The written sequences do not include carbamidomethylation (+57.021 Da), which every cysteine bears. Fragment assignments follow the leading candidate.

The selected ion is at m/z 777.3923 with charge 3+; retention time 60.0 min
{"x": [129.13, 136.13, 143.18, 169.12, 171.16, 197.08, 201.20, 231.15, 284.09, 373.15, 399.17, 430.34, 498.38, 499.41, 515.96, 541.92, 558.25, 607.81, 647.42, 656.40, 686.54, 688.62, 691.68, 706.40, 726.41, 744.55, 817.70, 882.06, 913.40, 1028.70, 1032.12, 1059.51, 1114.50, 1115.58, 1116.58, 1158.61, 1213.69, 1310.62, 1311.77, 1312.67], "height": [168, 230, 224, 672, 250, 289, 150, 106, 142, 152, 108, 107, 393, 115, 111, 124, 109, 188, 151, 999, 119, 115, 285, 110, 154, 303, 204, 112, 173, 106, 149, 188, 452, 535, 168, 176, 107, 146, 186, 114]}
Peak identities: 1059.51 [y10], 686.54 [y13^2], 817.70 [y15^2], 882.06 [y16^2], 1032.12 [y19^2], 688.62 [y19^3], 744.55 [y21^3], 197.08 [b2], 1115.58 [b11], 558.25 [b11^2], 129.13 [y1-H2O], 169.12 [a2], 136.13 [immonium Y], 1116.58 [b11+i]
Hits:
1) VPADNAEYVGVRDVVGQEGLDK (0.90)
PTMs: none; Elemental formula: C100H160N28O36; Calculated mass: 2329.1550 Da; Precursor error: +0.0 ppm; Matched intensity: 39%; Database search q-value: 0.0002; Taxon: Mycolicibacterium smegmatis; Measured neutral mass: 2329.155 Da; Order not fixed by the main ion series: D4-A6, Y8-V9, G10-V11, D13-K22

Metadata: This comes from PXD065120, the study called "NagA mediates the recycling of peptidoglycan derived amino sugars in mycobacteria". Organism: Mycolicibacterium smegmatis. Recorded for this sample: material: whole cells; medium: Middlebrook 7H9; time: mid-exponential phase (OD600 0.8); genotype: wild type. Proteins were proteolysed with trypsin. For these measurements the instrument was Orbitrap Fusion. Fragment masses are of low resolution, good to about 0.5 m/z.